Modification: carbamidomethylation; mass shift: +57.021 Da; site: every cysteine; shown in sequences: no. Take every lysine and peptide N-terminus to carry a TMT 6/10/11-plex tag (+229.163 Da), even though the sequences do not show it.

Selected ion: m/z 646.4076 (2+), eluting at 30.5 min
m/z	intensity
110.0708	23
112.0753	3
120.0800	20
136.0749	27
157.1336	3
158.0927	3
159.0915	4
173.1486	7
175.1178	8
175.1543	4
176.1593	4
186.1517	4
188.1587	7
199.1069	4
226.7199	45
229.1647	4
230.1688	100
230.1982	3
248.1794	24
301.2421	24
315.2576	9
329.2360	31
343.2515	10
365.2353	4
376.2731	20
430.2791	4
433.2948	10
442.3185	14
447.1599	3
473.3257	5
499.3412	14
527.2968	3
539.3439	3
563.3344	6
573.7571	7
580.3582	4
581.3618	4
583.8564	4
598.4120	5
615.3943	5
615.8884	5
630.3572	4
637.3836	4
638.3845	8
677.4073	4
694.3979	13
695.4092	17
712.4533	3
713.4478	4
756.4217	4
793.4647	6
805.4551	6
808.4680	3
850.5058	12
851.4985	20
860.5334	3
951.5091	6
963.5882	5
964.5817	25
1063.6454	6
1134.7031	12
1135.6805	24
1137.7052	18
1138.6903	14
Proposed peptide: VLGVGGFGK, probability 0.65; or VIGVGGFGK, probability 0.30
Ions assigned, assuming the first: 120.08 -> imm(F); 230.17 -> tag ion; 301.24 -> a1; 329.24 -> b1; 376.27 -> y1; 433.29 -> y2; 442.32 -> b2; 499.34 -> b3; 563.33 -> y3-NH3; 580.36 -> y3; 598.41 -> b4; 637.38 -> y4; 694.40 -> y5; 712.45 -> b6; 793.46 -> y6; 850.51 -> y7; 963.59 -> y8

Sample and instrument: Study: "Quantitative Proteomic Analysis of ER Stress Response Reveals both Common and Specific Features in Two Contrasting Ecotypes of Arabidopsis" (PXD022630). Sample origin: Arabidopsis thaliana. Sample conditions: material: whole seedlings. Protein cleavage by trypsin. MS instrument: Q Exactive | fragmentation: HCD.